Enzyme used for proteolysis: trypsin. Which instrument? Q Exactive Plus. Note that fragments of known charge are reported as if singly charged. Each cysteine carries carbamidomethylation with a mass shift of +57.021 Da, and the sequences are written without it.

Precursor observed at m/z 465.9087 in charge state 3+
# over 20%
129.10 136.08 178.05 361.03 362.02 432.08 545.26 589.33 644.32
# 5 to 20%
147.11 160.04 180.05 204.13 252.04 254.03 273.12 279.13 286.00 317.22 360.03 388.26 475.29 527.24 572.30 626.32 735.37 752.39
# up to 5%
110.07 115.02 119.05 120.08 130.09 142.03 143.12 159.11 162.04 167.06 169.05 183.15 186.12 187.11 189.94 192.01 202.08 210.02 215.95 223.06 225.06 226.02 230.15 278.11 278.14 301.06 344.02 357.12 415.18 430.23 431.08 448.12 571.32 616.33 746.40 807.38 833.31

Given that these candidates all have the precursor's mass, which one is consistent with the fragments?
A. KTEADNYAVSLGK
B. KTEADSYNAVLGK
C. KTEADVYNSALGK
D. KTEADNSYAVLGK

Chosen: C (KTEADVYNSALGK). Matched b and y ion counts: 7 for A, 7 for B, 13 for C and 7 for D.

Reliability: 0.99
Matched peaks:
m/z 136.08: Y immonium
m/z 644.32: b6
m/z 589.33: y6
m/z 545.26: b5
m/z 129.10: y1-H2O
m/z 204.13: y2
m/z 475.29: y5
m/z 317.22: y3
m/z 572.30: y6-NH3
m/z 752.39: y7
m/z 147.11: y1
m/z 273.12: internal-NSA
m/z 735.37: y7-NH3
m/z 527.24: b5-H2O
m/z 626.32: b6-H2O
m/z 388.26: y4
m/z 616.33: a6
m/z 187.11: y2-NH3
m/z 807.38: b7
m/z 159.11: y3²⁺
m/z 186.12: y2-H2O
m/z 202.08: internal-NS
m/z 571.32: y6-H2O
m/z 130.09: y1-NH3
m/z 278.11: internal-YN
m/z 430.23: b4
m/z 415.18: internal-EADV
m/z 230.15: b2